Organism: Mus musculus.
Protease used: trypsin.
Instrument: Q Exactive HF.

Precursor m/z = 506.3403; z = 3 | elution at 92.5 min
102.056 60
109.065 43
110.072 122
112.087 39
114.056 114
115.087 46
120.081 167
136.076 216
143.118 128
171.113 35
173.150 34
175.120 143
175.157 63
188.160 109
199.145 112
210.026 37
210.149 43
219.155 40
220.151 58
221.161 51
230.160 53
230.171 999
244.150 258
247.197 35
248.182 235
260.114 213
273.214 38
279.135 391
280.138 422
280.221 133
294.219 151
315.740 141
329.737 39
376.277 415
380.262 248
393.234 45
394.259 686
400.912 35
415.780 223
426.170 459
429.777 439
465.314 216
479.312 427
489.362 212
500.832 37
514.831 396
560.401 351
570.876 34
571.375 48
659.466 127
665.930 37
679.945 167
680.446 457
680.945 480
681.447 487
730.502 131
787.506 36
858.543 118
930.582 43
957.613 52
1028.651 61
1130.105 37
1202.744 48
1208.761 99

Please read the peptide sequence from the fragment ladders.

A precursor at m/z 506.3403 with charge 3+ means a neutral mass of 1515.999 Da.

Series: y; read from: C-terminus; start: water plus a proton (19.018):
y1 376.277: +357.259 = K(+229.16)
y2 489.362: +113.085 = L/I
y3 560.401: +71.039 = A
y4 659.466: +99.065 = V
y5 730.502: +71.036 = A
y7 930.582: +200.080 = a gap that could be A + E
How far from the last y ion to MH+? 586.42 = K(+229.16) with the terminal +229.16

The b-ion series, read from the N-terminus, with a start of 1.007 (one proton):
b? 787.506: +786.499 = an unassigned stretch
b? 858.543: +71.037 = A
b? 957.613: +99.070 = V
b? 1028.651: +71.038 = A
Last b -> MH+ - H2O (whole peptide): 470.34 = a gap that could be K(+229.16) + L/I

What the steps support is [+229.1629]-K[+229.1629](200.080 Da)AVALK[+229.1629]; they leave the rest open. L is written for L/I.

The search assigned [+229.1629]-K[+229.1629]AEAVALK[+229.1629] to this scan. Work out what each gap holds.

200.080: AE, 200.080 by calculation
Peptide mass: 1515.996 Da (calculated).

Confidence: 99%
Peaks accounted for: 102.056 -> imm E, 230.171 -> tag ion, 294.219 -> b1(2+), 329.737 -> b2(2+), 376.277 -> y1, 394.259 -> b3(2+), 429.777 -> b4(2+), 479.312 -> b5(2+), 489.362 -> y2, 514.831 -> b6(2+), 560.401 -> y3, 571.375 -> b7(2+), 659.466 -> y4, 730.502 -> y5, 787.506 -> b3, 858.543 -> b4, 930.582 -> y7, 957.613 -> b5, 1028.651 -> b6